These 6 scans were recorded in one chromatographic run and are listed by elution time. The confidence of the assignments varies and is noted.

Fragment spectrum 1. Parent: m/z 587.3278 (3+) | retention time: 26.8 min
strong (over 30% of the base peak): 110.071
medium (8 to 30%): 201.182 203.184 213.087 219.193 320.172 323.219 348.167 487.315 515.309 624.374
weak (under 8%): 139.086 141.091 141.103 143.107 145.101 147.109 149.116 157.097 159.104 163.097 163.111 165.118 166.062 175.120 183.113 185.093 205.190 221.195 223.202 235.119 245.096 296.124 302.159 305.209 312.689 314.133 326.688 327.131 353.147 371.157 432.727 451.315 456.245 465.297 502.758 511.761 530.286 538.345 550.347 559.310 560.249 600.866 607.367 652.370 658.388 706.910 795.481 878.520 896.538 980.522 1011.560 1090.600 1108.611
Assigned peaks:
- 110.071: Imm-H
- 213.087: int. PD
- 235.119: int. HP
- 296.124: int. PDT-H2O
- 305.209: tag ion
- 314.133: int. PDT
- 326.688: b3++
- 371.157: int. PDTG
- 432.727: b5++
- 451.315: y1
- 487.315: a2
- 502.758: b7-H2O++
- 511.761: b7++
- 515.309: b2
- 538.345: y2
- 607.367: y3-H2O
- 624.374: a3
- 652.370: b3
- 795.481: y5
- 878.520: y6-H2O
- 896.538: y6
- 1011.560: y7
- 1090.600: y8-H2O
- 1108.611: y8
Candidate: [iTRAQ8plex]-Q[Ammonia-loss]VHPDTGISSK[iTRAQ8plex]
Chance of being right: 75%

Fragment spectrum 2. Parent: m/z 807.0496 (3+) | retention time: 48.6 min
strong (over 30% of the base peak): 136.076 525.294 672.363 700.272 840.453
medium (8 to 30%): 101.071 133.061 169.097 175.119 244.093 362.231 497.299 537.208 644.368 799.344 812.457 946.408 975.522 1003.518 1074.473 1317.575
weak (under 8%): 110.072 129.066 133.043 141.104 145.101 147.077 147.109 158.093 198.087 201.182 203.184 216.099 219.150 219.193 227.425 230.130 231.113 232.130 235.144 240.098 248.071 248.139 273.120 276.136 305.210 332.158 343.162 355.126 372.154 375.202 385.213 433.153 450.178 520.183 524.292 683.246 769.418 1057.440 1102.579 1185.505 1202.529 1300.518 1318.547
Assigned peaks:
- 101.071: Imm-Q
- 133.043: Imm-C(cam)
- 136.076: Imm-Y
- 141.104: int. PA-CO
- 158.093: y1-NH3
- 169.097: int. PA
- 175.119: y1
- 216.099: int. N[Deamidated]Q-CO
- 244.093: int. N[Deamidated]Q
- 248.071: int. SC[Carbamidomethyl]
- 248.139: int. QF-CO
- 273.120: y2-NH3
- 276.136: int. QF
- 305.210: tag ion
- 332.158: int. PAY
- 343.162: int. VN[Deamidated]Q
- 362.231: b1
- 372.154: int. N[Deamidated]QQ
- 375.202: int. QFV
- 433.153: y3-NH3
- 450.178: y3
- 497.299: a2
- 520.183: y4-NH3
- 525.294: b2
- 537.208: y4
- 644.368: a3
- 672.363: b3
- 683.246: y5-NH3
- 700.272: y5
- 769.418: b4
- 799.344: y6
- 812.457: a5
- 840.453: b5
- 946.408: y7
- 975.522: a6
- 1003.518: b6
- 1057.440: y8-NH3
- 1074.473: y8
- 1102.579: b7
- 1185.505: y9-NH3
- 1202.529: y9
- 1300.518: y10-NH3
- 1317.575: y10
Candidate: [iTRAQ8plex]-GYFPAYVN[Deamidated]QQFVYSC[Carbamidomethyl]DR
Chance of being right: 65%
Alternative assignments: [iTRAQ8plex]-GYFPAYVNQQFVYSC[Carbamidomethyl]DR as its M+1 isotope - 25%

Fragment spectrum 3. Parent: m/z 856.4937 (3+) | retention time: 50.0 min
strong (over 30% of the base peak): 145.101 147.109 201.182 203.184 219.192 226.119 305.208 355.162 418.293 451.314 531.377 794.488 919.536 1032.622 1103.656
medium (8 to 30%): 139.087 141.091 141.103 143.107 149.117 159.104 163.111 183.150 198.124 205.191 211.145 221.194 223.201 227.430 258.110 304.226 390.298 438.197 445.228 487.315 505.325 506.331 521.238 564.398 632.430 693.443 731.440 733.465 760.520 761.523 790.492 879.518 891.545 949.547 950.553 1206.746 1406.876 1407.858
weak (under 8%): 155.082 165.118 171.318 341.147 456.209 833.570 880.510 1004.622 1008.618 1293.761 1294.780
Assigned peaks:
- 390.298: a1
- 418.293: b1
- 445.228: int. ETTI
- 451.314: y1
- 456.209: int. PQET
- 531.377: b2
- 564.398: y2
- 632.430: b3
- 693.443: y3
- 733.465: b4
- 790.492: b5
- 794.488: y4
- 891.545: a6
- 919.536: b6
- 1004.622: a7
- 1008.618: y6
- 1032.622: b7
- 1103.656: b8
Candidate: [iTRAQ8plex]-IITTGELAPQETTITEIK[iTRAQ8plex] as its M+1 isotope
Chance of being right: 90%
Alternative assignments: [iTRAQ8plex]-IITTGELAPQ[Deamidated]ETTITEIK[iTRAQ8plex] - 5%
Mods: an iTRAQ 8-plex tag on the N-terminus and an iTRAQ 8-plex tag on K18

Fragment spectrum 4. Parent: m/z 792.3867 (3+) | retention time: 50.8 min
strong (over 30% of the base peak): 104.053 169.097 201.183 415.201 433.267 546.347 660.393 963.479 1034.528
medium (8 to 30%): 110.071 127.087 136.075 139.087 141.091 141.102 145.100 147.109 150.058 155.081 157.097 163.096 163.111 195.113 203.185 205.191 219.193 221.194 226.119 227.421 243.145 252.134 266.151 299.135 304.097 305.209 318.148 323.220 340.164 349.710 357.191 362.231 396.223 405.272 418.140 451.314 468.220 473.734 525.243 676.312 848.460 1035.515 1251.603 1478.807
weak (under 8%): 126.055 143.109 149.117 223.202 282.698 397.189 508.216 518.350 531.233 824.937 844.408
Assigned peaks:
- 104.053: Imm-M
- 127.087: int. GP-CO
- 141.102: int. PA-CO
- 150.058: y1
- 155.081: int. GP
- 169.097: int. PA
- 195.113: int. PP
- 226.119: int. PAG
- 252.134: int. GPP
- 266.151: int. PAP
- 304.097: int. MGD
- 305.209: tag ion
- 318.148: y3
- 362.231: b1
- 397.189: y4-H2O
- 405.272: a2
- 415.201: y4
- 418.140: int. NMGD
- 433.267: b2
- 468.220: int. PAGNQ
- 518.350: a3
- 525.243: int. PAGNQG
- 546.347: b3
- 660.393: b4
- 848.460: b6
- 963.479: b7
- 1034.528: b8
- 1251.603: b10-NH3
Candidate: [iTRAQ8plex]-GAINMGDAFSPAPAGNQGPPAM
Chance of being right: 90%
Mods: an iTRAQ 8-plex tag on the N-terminus | Precursor mass error: +1.3 ppm

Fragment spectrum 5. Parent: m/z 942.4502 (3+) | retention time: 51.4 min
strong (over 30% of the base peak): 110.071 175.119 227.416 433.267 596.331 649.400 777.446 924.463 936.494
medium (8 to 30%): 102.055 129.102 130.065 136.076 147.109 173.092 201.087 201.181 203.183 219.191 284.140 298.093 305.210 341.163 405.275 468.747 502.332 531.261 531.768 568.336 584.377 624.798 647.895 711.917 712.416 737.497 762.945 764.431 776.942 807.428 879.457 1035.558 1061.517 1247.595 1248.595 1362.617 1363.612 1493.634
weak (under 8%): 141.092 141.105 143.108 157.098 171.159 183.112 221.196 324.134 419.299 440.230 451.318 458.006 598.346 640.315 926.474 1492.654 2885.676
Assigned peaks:
- 102.055: Imm-E
- 110.071: Imm-H
- 129.102: int. GV-CO
- 136.076: Imm-Y
- 157.098: int. GV
- 173.092: int. AE-CO
- 175.119: y1
- 201.087: int. AE
- 284.140: int. PW
- 305.210: tag ion
- 341.163: int. PWG
- 405.275: a1
- 433.267: b1
- 440.230: int. PWGV
- 502.332: y4
- 531.261: y8++
- 568.336: a2
- 596.331: b2
- 649.400: y5
- 764.431: y6
- 879.457: b4
- 924.463: y7
- 936.494: b5
- 1035.558: b6
- 1061.517: y8
- 1247.595: y10
- 1248.595: y10 iso1
- 1362.617: y11
Candidate: [iTRAQ8plex]-QYPWGVAEVEN[Deamidated]GEHC[Carbamidomethyl]DFTILR
Chance of being right: 90%
Mods: an iTRAQ 8-plex tag on the N-terminus, deamidation on N11 and carbamidomethylation on C15 | Precursor mass error: -5.2 ppm

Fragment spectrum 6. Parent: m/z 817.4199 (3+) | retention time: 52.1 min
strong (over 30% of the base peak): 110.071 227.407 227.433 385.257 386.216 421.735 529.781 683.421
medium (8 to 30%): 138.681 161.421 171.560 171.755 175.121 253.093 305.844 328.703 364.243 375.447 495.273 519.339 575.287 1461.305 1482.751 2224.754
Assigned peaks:
- 110.071: Imm-H
- 175.121: y1
- 253.093: int. HD
- 328.703: b3++
- 385.257: y3
- 386.216: b4++
- 421.735: b5++
- 495.273: b6++
- 519.339: b2
- 575.287: b7++
- 683.421: y6
Candidate: [iTRAQ8plex]-TLHDAFC[Carbamidomethyl]VFEQN[Deamidated]QGLPLR
Chance of being right: 80%
Alternative assignments: [iTRAQ8plex]-TLHDAFC[Carbamidomethyl]VFEQNQGLPLR as its M+1 isotope - 10%

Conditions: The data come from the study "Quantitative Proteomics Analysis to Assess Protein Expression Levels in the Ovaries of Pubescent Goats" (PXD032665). The sample comes from Capra hircus. The sample: strain: Anhui white goat; material: ovary; itraq mix: prepubertal and pubertal ovaries. The digestion used trypsin. Recorded on Q Exactive HF.